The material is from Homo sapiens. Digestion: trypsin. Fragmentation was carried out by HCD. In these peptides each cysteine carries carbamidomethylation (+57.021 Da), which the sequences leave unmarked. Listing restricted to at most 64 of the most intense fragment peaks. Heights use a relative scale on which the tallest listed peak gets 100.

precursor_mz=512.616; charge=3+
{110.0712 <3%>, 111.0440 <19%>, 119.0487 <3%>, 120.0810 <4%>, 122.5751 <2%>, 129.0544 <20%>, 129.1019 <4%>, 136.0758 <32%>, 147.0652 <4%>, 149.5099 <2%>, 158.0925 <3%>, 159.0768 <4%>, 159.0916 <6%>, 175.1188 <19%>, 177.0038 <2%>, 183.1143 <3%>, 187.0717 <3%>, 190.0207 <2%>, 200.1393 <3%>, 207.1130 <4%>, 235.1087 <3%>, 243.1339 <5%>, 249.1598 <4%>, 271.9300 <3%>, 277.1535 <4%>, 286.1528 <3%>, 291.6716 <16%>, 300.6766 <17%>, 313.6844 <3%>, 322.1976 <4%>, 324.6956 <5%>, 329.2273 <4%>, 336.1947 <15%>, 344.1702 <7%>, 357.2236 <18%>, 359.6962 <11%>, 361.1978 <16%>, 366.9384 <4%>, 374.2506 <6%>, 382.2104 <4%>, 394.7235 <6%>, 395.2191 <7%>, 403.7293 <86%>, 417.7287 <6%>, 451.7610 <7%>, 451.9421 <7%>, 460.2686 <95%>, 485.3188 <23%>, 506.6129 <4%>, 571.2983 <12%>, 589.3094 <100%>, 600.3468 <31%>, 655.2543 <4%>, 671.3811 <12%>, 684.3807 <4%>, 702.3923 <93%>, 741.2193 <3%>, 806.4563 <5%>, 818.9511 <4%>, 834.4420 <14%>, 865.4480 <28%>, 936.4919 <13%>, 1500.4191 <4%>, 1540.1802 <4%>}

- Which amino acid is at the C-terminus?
  R, that is, arginine.

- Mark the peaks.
  175.12 (y1), 361.20 (y2), 460.27 (y3), 589.31 (y4), 702.39 (y5), 865.45 (y6), 936.49 (y7), 122.58 (b2^2), 357.22 (b3), 485.32 (b4), 600.35 (b5), 300.68 (b5^2), 671.38 (b6), 336.19 (b6^2), 834.44 (b7), 417.73 (b7^2), 158.09 (y1-17), 344.17 (y2-17), 571.30 (y4-18), 286.15 (y4-18^2), 684.38 (y5-18), 291.67 (b5-18^2), 329.23 (a3), 806.46 (a7), 506.61 (precursor-18^3), 159.08 (int(DA-28)), 187.07 (int(DA)), 207.11 (int(AY-28)), 235.11 (int(AY)), 243.13 (int(LE)), 249.16 (int(YL-28)), 277.15 (int(YL)), 136.08 (imm. Y), 159.09 (imm. W)

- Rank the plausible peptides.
  RSLKDAYLEVWR
ID confidence: firm, 99%
Other possibilities: nothing close

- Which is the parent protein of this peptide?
  Solute carrier family 35 member D3 (SLC35D3, Q5M8T2), residues 383 to 394.

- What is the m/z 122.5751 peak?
  m/z 122.5751, ion b2^2, the first 2 residues (RS), charge 2+.

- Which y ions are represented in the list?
  y1, y2, y3, y4, y5, y6 and y7.

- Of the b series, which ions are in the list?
  b2, b3, b4, b5, b6 and b7.